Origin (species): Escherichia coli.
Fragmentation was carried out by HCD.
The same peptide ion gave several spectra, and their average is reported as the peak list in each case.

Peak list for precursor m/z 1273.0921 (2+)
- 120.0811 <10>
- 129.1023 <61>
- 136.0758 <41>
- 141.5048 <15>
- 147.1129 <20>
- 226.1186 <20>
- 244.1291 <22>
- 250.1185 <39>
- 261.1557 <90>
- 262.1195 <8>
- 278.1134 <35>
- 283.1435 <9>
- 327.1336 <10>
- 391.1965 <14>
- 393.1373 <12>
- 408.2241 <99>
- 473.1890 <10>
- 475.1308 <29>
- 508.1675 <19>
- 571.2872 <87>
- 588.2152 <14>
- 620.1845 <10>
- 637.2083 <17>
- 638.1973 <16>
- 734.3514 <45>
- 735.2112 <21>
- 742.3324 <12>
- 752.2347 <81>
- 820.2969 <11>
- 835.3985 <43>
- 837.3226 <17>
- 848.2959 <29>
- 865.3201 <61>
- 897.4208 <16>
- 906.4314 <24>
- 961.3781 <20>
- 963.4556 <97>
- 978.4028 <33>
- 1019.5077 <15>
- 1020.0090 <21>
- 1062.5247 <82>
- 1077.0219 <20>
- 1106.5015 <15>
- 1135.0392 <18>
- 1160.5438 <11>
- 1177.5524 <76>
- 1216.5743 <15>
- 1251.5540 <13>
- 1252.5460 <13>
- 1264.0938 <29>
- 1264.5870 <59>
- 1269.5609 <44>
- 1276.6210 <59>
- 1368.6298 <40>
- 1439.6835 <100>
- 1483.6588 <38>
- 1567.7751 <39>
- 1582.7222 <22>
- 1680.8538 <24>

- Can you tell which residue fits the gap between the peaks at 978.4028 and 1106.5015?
  A difference of 128.0987 is observed; it matches lysine (K), residue mass 128.0950.

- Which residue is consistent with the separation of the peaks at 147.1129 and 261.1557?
  Gap: 114.0428 | Match: asparagine (N) | Residue mass: 114.0429

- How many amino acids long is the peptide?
  It has 21 residues.

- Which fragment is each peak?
  147.1129: y1 | 261.1557: y2 | 408.2241: y3 | 571.2872: y4 | 734.3514: y5 | 835.3985: y6 | 906.4314: y7 | 963.4556: y8 | 1062.5247: y9 | 1177.5524: y10 | 1276.6210: y11 | 1439.6835: y12 | 1567.7751: y13 | 1680.8538: y14 | 1019.5077: y17(2+) | 1077.0219: y18(2+) | 278.1134: b2 | 393.1373: b3 | 508.1675: b4 | 637.2083: b5 | 752.2347: b6 | 865.3201: b7 | 978.4028: b8 | 1106.5015: b9 | 1269.5609: b10 | 1368.6298: b11 | 1483.6588: b12 | 742.3324: b12(2+) | 1582.7222: b13 | 129.1023: y1-H2O | 244.1291: y2-NH3 | 391.1965: y3-NH3 | 620.1845: b5-NH3 | 735.2112: b6-NH3 | 848.2959: b7-NH3 | 961.3781: b8-NH3 | 1251.5540: b10-H2O | 1252.5460: b10-NH3 | 897.4208: b16-H2O(2+) | 250.1185: a2 | 837.3226: a7 | 1264.0938: parent-H2O(2+) | 1264.5870: parent-NH3(2+) | 262.1195: internal FN | 327.1336: internal YY | 473.1890: internal DEDI | 475.1308: internal DDED | 120.0811: imm. F | 136.0758: imm. Y | 1020.0090: y17(2+) iso1

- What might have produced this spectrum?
  1. NYDDEDILKYVDVGATYYFNK (99%)

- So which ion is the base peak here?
  The identity of the m/z 1439.6835 peak is y12: the last 12 residues (YVDVGATYYFNK), charge 1+.

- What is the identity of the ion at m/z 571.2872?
  m/z 571.2872 represents y4, namely the last 4 residues (YFNK), charge 1+.

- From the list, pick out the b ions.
  b2, b3, b4, b5, b6, b7, b8, b9, b10, b11, b12 and b13.

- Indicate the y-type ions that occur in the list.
  y1, y2, y3, y4, y5, y6, y7, y8, y9, y10, y11, y12, y13, y14, y17 and y18.